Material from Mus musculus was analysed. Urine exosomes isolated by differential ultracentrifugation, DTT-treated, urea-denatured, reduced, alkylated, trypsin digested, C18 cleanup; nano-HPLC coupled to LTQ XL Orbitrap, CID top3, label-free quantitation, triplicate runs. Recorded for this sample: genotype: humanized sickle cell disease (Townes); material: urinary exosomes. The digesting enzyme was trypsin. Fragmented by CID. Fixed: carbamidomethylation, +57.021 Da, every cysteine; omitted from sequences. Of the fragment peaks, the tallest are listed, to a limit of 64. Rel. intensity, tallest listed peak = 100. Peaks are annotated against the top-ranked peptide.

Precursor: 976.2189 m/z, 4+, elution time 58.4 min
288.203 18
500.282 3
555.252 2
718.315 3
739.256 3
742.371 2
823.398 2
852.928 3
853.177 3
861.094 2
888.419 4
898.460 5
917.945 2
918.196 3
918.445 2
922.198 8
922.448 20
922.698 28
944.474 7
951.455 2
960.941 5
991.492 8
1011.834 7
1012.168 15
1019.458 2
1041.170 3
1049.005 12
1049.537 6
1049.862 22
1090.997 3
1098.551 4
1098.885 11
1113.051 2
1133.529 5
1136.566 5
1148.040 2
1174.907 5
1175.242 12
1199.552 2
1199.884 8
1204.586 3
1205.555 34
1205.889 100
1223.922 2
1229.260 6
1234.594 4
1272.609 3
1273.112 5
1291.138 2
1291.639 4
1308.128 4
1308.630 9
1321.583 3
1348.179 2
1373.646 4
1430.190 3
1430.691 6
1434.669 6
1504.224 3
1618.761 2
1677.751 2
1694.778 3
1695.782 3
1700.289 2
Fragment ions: y(2) +LR (288.203), y(4) +PD (500.282), y(15)^2 (898.460), y(17)^2 +GE (991.492), y(18)^2 +D (1049.005), y(19)^2 +K (1113.051), y(19)^3 (742.371), y(21)^2 +NE (1234.594), y(21)^3 (823.398), y(22)^2 +I (1291.138), y(22)^3 (861.094), y(24)^3 +HL (944.474), y(26)^3 +MA (1011.834), y(27)^3 +L (1049.537), y(28)^3 +F (1098.551), y(29)^3 +N (1136.566), y(30)^3 +D (1174.907), y(31)^3 +Y (1229.260), y(31)^4 (922.198), b(11) (1321.583), b(12) +I (1434.669), b(14) +NE (1677.751), b(16)^2 +KD (960.941), b(31)^3 (1205.555), b(6)-NH3 (739.256), y(31)^4 13C (922.448), y(31)^4 13C2 (922.698), y(26)^3 13C (1012.168), y(28)^3 13C (1098.885), y(30)^3 13C (1175.242), b(31)^3 13C (1205.889), y(22)^2 13C (1291.639)
Likeliest peptide: TDYDNFLMAHLINEKDGETFQLMGLYGREPDLR [good, 90%]
Mods: none; Chemical formula: C172H261N45O55S2; Calculated monoisotopic mass: 3900.8451 Da; Mass error: +0.4 ppm; Share of listed intensity explained: 73%; Cleavages seen: 15 of 32; Source protein: Novel member of the major urinary protein (Mup) gene family (CU041261.1-001, B0V388); Position in protein: 113-145